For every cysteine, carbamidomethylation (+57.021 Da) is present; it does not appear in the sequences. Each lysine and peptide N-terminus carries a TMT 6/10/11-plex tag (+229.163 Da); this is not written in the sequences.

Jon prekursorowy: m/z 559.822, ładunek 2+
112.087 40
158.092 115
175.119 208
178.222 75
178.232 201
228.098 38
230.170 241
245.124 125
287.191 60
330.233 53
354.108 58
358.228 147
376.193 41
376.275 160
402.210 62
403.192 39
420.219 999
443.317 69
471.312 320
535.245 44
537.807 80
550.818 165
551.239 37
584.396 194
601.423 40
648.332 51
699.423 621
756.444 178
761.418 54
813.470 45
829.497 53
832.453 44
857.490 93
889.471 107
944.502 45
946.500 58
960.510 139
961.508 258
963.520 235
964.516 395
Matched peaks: 175.119 = y1+ +R; 420.219 = y4+ +GTS; 535.245 = y5+ +D; 648.332 = y6+ +L; 761.418 = y7+ +L; 832.453 = y8+ +A; 287.191 = b1+ +G; 358.228 = b2+ +A; 471.312 = b3+ +L; 584.396 = b4+ +L; 699.423 = b5+ +D; 756.444 = b6+ +G; 857.490 = b7+ +T; 158.092 = y1-NH3+; 245.124 = y2-NH3+; 402.210 = y4-H2O+; 403.192 = y4-NH3+; 330.233 = a2+; 443.317 = a3+; 829.497 = a7+; 550.818 = prec-H2O++; 112.087 = imm R-NH3; 230.170 = whole tag
Matches:
* GALLDGTSR (99%)
Chemical formula: C44[13C]4H84N13[15N]O16
Monoisotopic mass: 1117.6294 Da
Share of listed intensity explained: 66%
Backbone bonds with an ion: 8 of 8
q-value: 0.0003

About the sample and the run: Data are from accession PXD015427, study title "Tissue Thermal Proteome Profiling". Sample species: Rattus norvegicus. Digest: trypsin. The spectra come from Q Exactive, and fragmentation was by HCD.